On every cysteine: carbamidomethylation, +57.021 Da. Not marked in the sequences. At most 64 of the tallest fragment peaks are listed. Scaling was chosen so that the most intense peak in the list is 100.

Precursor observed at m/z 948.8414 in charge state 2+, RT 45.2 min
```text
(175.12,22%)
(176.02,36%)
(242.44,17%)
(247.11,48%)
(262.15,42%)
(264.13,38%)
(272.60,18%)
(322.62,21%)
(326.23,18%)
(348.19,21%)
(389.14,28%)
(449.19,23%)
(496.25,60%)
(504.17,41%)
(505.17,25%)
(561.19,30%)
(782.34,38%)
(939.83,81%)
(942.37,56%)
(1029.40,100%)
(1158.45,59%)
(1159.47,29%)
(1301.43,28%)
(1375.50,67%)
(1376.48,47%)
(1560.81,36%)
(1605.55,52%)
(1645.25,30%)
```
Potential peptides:
1) QYDDGCESCGNDSFSR (prob. 99%)
PTMs: only the fixed ones
Molecular formula: C73H105N23O33S2
Calculated mass: 1895.6687 Da
Error: -0.2 ppm
Matched intensity: 64%
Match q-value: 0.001
Observed mass: 1895.668 Da
Termini: one end was not made by the enzyme
Order not shown by the fragments: Q1-Y2, G5-C6, G10-D12, S13-F14
Peak labels:
- y_1, 175.12
- y_2, 262.15
- a_2, 264.13
- b_3-H2O, 389.14
- y_4, 496.25
- b_4-H2O, 504.17
- b_5-H2O, 561.19
- y_7, 782.34
- precursor-H2O 2+, 939.83
- y_8, 942.37
- y_9, 1029.40
- y_10, 1158.45
- y_12, 1375.50
- y_14, 1605.55

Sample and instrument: Sample details: organism: bacterioplankton community (unclassified bacteria); material: seawater, 0.2-3 µm filter fraction (free-living bacteria); setting: coastal North Sea, 1 m depth, spring phytoplankton bloom; time: sampling day 7; time of day: 9 pm (late); fraction: gel slice 19. The protease used was trypsin. Spectra were recorded on Q Exactive using HCD fragmentation.